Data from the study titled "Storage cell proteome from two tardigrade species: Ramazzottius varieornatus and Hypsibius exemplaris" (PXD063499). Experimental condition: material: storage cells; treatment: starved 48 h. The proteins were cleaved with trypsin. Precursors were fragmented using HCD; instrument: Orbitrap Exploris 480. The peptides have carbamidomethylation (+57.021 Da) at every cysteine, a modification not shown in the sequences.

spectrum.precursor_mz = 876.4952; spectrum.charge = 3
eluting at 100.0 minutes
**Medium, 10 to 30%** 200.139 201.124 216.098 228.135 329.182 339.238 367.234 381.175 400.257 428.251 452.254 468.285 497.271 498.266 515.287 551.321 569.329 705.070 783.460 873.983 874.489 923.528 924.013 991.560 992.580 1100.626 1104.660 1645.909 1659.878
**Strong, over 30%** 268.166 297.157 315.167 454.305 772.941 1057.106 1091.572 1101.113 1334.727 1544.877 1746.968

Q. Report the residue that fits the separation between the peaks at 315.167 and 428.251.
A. That is a gap of 113.084, so it matches leucine or isoleucine (L/I) (residue mass 113.084).

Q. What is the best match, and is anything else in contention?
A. VTNLSPGLVTTPITELHADTLPPIK (99%)

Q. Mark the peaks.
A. y4 (454.305); y7 (783.460); y9 (991.560); y10 (1104.660); y12 (1334.727); y14 (1544.877); y14++ (772.941); y15 (1645.909); y16 (1746.968); y16++ (873.983); y17++ (923.528); y20++ (1057.106); y21++ (1100.626); b2 (201.124); b3 (315.167); b4 (428.251); b5 (515.287); y3-H2O (339.238); b3-H2O (297.157); b5-H2O (497.271); a4 (400.257); internal NL-CO (200.139); internal TN (216.098); internal NL (228.135); internal PGL (268.166); internal TNL (329.182); internal PGLV (367.234); internal PGLVT (468.285); internal PGLVTT (569.329); y16++ isotope (874.489)

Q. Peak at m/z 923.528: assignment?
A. The m/z 923.528 peak is y17++, meaning the last 17 residues (VTTPITELHADTLPPIK), charge 2+.

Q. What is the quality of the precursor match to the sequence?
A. Computed m/z 876.4933, giving +2.1 ppm error.